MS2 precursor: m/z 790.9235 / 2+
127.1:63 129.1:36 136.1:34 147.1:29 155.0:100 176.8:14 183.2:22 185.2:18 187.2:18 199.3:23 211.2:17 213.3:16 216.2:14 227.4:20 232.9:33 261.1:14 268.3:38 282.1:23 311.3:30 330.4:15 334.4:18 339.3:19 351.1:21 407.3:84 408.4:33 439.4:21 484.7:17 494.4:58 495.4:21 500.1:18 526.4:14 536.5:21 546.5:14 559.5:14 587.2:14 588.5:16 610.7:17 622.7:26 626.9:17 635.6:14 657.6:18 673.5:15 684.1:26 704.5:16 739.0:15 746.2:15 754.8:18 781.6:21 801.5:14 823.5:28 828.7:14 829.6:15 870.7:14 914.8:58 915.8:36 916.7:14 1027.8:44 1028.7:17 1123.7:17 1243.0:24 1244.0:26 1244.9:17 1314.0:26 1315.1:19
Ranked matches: {"GPLASQISGLYSPYK": "99%"}
PTMs: none
Molecular formula: C73H113N17O22
Calculated mass: 1579.8246 Da
Precursor error: +5.0 ppm
Explained intensity: 50%
Cleavages seen: 8 of 14
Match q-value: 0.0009
Neutral mass: 1579.832 Da
Peak annotations: y(1) at 147.1 | y(3) at 407.3 | y(4) at 494.4 | y(8) at 914.8 | y(9) at 1027.8 | y(11) at 1243.0 | y(12) at 1314.0 | b(2) at 155.0 | b(3) at 268.3 | b(4) at 339.3 | y(1)-18 at 129.1 | b(6)-18 at 536.5 | a(2) at 127.1 | a(4) at 311.3 | a(6) at 526.4 | y(5) or y(12)^2 at 657.6 | Imm-Y at 136.1 | y(4) 13C at 495.4 | y(8) 13C at 915.8 | y(9) 13C at 1028.7 | y(12) 13C at 1315.1

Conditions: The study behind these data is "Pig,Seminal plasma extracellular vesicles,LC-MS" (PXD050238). Derived from Sus scrofa domesticus. Recorded for this sample: strain: Yorkshire; material: seminal plasma extracellular vesicles; extract: ultracentrifugation-isolated vesicles, urea lysis, FASP trypsin digest. enzyme=trypsin. Acquisition: HCD on Orbitrap Fusion. Fragment tolerance: 0.5 m/z.